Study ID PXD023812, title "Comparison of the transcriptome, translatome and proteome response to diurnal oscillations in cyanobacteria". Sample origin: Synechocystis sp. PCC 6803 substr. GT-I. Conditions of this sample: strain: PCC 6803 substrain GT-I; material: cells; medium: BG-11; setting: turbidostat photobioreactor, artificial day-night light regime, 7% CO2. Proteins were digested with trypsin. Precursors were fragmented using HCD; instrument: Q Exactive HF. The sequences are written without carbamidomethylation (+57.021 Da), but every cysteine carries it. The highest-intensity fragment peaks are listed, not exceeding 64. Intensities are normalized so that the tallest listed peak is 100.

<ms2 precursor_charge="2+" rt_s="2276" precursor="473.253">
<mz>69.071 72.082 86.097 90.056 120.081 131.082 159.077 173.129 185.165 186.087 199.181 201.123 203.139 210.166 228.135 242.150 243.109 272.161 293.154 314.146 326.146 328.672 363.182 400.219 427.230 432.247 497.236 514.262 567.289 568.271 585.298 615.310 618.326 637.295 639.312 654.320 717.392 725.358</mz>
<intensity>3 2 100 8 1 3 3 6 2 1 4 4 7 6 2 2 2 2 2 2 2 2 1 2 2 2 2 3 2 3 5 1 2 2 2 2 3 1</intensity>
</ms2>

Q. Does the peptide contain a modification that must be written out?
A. Nope.

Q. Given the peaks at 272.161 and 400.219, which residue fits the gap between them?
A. The observed gap, 128.058, agrees with the residue mass of glutamine (Q), 128.059.

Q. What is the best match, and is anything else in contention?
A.
  SALQNAASIA, 0.99

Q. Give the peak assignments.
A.
86.097	L/I immonium
90.056	y1
131.082	a2
159.077	b2
173.129	internal-SI-CO
186.087	internal-NA
201.123	internal-SI
203.139	y2
242.150	internal-LQ
243.109	internal-QN
272.161	b3
314.146	internal-QNA
400.219	b4
427.230	internal-ALQN
432.247	y5
497.236	b5-NH3
514.262	b5
567.289	b6-H2O
568.271	b6-NH3
585.298	b6
639.312	b7-NH3
725.358	b8-H2O

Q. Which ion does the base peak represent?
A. The signal at m/z 86.097 corresponds to L/I immonium, namely the immonium ion of leucine or isoleucine.

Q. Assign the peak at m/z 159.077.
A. The ion b2 accounts for m/z 159.077: the first 2 residues (SA), charge 1+.